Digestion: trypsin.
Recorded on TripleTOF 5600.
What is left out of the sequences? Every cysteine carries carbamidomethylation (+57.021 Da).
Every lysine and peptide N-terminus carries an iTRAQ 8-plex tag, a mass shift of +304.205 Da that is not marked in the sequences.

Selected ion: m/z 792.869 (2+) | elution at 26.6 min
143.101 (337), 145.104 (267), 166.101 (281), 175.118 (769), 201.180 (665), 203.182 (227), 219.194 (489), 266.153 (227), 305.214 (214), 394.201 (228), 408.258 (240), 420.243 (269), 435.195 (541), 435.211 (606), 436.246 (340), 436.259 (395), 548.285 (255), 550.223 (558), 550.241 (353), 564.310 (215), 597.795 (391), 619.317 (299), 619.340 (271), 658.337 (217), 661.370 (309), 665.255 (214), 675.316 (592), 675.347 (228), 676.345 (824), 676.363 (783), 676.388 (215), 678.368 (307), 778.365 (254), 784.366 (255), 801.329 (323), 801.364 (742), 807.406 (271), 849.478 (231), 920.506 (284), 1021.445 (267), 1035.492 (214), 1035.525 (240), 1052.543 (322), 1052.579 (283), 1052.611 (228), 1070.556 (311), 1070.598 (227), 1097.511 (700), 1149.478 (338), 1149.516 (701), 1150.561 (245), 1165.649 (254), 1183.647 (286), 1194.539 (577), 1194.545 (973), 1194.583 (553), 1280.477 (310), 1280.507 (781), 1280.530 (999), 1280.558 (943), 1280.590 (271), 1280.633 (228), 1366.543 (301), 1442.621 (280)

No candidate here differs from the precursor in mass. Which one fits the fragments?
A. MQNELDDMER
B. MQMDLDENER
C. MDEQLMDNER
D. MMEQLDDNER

The answer is A, MQNELDDMER. Matched b and y ions per candidate: 11 for A, 5 for B, 3 for C and 3 for D.

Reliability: confident, 99%
Peak annotations: 175.12 y1, 435.20 y3, 550.22 y4, 665.26 y5, 1021.45 y8, 1149.48 y9, 436.26 b1, 564.31 b2, 678.37 b3, 807.41 b4, 1035.49 b6, 408.26 a1, 784.37 precursor-NH3++, 305.21 intact tag